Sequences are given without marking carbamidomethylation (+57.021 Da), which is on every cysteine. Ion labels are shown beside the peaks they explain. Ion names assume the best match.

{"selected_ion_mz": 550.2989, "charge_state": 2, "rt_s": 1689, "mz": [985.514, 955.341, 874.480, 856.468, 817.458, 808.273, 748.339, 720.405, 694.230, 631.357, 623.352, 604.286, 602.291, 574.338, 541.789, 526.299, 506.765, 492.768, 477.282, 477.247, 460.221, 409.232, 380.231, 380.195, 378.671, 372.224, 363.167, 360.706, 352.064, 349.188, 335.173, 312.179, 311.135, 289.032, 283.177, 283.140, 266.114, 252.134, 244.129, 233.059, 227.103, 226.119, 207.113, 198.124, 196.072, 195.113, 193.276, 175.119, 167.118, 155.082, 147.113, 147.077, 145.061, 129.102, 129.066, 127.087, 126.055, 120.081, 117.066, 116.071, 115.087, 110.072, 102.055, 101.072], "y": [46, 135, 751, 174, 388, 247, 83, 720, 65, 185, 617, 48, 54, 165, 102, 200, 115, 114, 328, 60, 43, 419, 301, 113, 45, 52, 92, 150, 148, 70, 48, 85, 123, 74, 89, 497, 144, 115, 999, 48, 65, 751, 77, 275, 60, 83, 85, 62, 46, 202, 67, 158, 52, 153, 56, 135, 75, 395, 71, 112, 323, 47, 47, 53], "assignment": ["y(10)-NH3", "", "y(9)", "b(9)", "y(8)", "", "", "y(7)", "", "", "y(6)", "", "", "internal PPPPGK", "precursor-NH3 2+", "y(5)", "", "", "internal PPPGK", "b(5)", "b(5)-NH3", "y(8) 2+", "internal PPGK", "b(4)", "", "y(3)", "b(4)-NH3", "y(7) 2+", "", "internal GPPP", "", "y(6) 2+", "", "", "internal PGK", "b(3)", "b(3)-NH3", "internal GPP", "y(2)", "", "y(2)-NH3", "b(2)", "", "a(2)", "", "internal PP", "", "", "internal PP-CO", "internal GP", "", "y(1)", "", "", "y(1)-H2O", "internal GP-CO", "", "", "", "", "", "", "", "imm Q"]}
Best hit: PQGPPPPGKPQ, confident, 99%
Modifications: none | Elemental formula: C50H78N14O14 | Mass error: +1.0 ppm | Matched intensity: 73% | Backbone bonds with an ion: 8 of 10 | Precursor neutral mass: 1098.583 Da | Order not fixed by the main ion series: P1-Q2, P7-G8

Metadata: The sample was prepared from Homo sapiens. Experimental condition: material: saliva; clinical group: healthy; fraction: 1. Ions fragmented via HCD.